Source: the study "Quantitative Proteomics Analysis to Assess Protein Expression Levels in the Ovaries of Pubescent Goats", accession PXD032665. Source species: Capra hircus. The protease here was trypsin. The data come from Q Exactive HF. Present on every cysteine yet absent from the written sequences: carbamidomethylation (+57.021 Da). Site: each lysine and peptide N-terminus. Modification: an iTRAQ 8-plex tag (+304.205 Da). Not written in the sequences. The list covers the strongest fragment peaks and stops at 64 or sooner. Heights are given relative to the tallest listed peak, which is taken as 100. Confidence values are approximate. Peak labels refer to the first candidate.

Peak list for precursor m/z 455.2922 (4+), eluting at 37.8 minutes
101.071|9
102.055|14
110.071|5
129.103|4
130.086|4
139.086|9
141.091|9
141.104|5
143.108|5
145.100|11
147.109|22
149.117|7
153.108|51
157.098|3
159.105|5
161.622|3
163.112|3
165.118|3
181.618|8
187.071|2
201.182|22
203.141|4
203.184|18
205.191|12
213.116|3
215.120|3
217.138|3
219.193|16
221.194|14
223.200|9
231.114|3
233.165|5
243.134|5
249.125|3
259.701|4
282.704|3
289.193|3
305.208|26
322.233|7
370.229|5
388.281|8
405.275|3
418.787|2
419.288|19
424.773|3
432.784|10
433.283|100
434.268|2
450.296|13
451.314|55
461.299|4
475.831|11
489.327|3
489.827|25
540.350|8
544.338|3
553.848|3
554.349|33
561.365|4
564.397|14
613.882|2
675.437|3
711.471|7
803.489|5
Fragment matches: y1 +K (451.31); y2 +L (564.40); y2++ (282.70); y3 +F (711.47); b2++ +QK (433.28); b3++ +L (489.83); b4++ +E (554.35); b2-NH3++ (424.77); a1 (405.28); Imm-Q (101.07); Imm-E (102.06); cleaved tag (305.21)
Peptide call: QKLEFLK (0.95)
PTMs: only the fixed ones | Monoisotopic mass: 1817.1543 Da | Share of listed intensity explained: 42% | Precursor neutral mass: 1817.140 Da | Residues whose order the peaks leave open: Q1-K2